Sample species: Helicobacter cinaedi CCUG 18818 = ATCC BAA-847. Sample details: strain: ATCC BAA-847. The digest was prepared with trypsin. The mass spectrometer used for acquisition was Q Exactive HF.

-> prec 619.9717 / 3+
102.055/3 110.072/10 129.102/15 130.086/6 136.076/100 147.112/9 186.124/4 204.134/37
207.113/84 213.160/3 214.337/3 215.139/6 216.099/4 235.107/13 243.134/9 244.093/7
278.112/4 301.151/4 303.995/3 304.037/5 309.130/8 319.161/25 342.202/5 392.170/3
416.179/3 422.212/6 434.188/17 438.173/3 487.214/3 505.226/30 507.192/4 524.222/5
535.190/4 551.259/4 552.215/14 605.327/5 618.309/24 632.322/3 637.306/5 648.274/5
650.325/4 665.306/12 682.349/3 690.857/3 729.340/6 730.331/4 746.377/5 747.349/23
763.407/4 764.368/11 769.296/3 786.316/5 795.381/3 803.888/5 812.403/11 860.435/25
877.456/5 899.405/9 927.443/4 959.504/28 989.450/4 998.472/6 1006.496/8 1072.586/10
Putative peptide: AYNEGNHIVIEIADDGK, probability 99%
Modifications: none | Calculated mass: 1856.8905 Da | Precursor mass error: +1.5 ppm | Cleavages seen: 13 of 16 | Protein match: histidine kinase (cheA, A0AAI8QHY6) | Position in protein: 399-415 | Taxon: Helicobacter cinaedi | Precursor neutral mass: 1856.893 Da
Labelled peaks:
102.055/3(E immonium) 110.072/10(H immonium) 129.102/15(y1-H2O) 130.086/6(y1-NH3) 136.076/100(Y immonium) 147.112/9(y1) 186.124/4(y2-H2O) 204.134/37(y2)
207.113/84(a2) 213.160/3(int(IV)) 214.337/3(?) 215.139/6(int(IE-CO)) 216.099/4(int(NE-CO)) 235.107/13(b2) 243.134/9(int(IE)) 244.093/7(int(NE))
278.112/4(int(YN)) 301.151/4(y3-H2O) 303.995/3(?) 304.037/5(?) 309.130/8(int(GNH)) 319.161/25(y3) 342.202/5(int(VIE)) 392.170/3(?)
416.179/3(y4-H2O) 422.212/6(y8-NH3^2) 434.188/17(y4) 438.173/3(int(EGNH)) 487.214/3(y5-H2O) 505.226/30(y5) 507.192/4(?) 524.222/5(?)
535.190/4(?) 551.259/4(?) 552.215/14(?) 605.327/5(y11^2) 618.309/24(y6) 632.322/3(?) 637.306/5(?) 648.274/5(?)
650.325/4(?) 665.306/12(?) 682.349/3(y13-NH3^2) 690.857/3(y13^2) 729.340/6(y7-H2O) 730.331/4(y7-NH3) 746.377/5(y14-H2O^2) 747.349/23(y7)
763.407/4(?) 764.368/11(?) 769.296/3(b7-NH3) 786.316/5(b7) 795.381/3(?) 803.888/5(y15-NH3^2) 812.403/11(y15^2) 860.435/25(y8)
877.456/5(?) 899.405/9(b8) 927.443/4(?) 959.504/28(y9) 989.450/4(?) 998.472/6(b9) 1006.496/8(?) 1072.586/10(y10)